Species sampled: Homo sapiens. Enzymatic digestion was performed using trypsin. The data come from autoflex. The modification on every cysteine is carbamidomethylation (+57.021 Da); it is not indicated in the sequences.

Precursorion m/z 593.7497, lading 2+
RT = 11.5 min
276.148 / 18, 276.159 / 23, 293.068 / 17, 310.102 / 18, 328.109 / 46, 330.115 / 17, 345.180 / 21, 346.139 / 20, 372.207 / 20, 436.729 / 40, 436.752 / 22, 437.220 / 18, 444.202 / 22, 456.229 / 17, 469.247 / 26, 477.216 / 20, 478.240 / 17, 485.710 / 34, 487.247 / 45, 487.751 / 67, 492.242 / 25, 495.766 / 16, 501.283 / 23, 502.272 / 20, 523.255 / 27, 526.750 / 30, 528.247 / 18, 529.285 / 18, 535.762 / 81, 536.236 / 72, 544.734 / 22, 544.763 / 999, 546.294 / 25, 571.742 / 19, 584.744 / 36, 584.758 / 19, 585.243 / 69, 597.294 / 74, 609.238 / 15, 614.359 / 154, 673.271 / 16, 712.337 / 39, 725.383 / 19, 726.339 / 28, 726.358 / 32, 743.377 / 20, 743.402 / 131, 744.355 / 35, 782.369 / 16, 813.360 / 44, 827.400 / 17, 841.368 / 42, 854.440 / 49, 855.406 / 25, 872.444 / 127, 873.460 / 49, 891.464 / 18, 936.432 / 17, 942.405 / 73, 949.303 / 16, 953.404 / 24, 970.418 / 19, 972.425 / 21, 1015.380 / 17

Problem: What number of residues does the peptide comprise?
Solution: 9 amino acid residues.

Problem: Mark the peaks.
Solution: y2 (276.159), y5 (712.337), y6 (841.368), y7 (970.418), y7^2 (485.710), y8^2 (536.236), b6 (744.355), y3-H3PO4 (345.180), y4-H3PO4 (501.283), y5-H3PO4 (614.359), y6-H3PO4 (743.402), y6-H3PO4^2 (372.207), y7-H3PO4 (872.444), y7-NH3 (953.404), y7-H3PO4^2 (436.729), y8-H3PO4^2 (487.247), b3-H2O (328.109), b6-H2O (726.339), b7-H3PO4 (813.360), b8-H3PO4 (942.405), p-H3PO4^2 (544.763), p-H2O^2 (584.744), p-NH3^2 (585.243)

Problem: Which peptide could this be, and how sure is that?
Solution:
- DTEELRS(ph)EK	very strong, 99%